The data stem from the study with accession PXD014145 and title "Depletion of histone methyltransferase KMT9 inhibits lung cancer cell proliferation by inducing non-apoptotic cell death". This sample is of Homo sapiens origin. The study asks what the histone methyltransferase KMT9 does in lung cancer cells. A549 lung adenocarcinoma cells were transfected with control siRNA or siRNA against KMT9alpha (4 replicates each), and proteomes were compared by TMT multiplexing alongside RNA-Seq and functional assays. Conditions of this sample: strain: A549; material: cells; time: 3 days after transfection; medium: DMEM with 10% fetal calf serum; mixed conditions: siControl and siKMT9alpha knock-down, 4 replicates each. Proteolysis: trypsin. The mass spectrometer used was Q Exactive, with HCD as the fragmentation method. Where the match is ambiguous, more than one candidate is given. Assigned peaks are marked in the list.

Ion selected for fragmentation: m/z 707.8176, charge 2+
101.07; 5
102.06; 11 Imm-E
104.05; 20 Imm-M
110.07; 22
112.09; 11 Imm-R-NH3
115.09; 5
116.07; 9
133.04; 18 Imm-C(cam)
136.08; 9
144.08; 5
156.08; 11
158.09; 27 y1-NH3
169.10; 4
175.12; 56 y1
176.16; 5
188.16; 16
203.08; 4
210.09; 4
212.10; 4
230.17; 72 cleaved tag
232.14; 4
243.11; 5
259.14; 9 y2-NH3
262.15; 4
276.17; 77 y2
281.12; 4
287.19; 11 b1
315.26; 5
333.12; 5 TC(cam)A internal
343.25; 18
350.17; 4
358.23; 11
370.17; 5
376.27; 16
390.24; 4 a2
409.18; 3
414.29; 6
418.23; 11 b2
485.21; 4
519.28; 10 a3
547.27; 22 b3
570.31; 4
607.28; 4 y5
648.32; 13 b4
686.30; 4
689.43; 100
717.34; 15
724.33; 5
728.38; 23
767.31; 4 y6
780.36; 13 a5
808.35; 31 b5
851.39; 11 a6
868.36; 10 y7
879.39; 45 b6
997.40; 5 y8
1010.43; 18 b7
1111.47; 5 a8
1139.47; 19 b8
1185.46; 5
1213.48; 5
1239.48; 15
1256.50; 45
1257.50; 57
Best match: (tmt)-GMETC(cam)AMETR
P(correct): 0.99
Mods: a TMT 6/10/11-plex tag on the N-terminus and carbamidomethylation on C5; Molecular formula: C52[13C]4H96N15[15N]O20S3; Precursor mass error: -3.3 ppm; Matched intensity: 54%; Bonds covered: 9 of 9; Protein match: Cleavage stimulation factor subunit 2 tau variant (CSTF2T, Q9H0L4); Species: Homo sapiens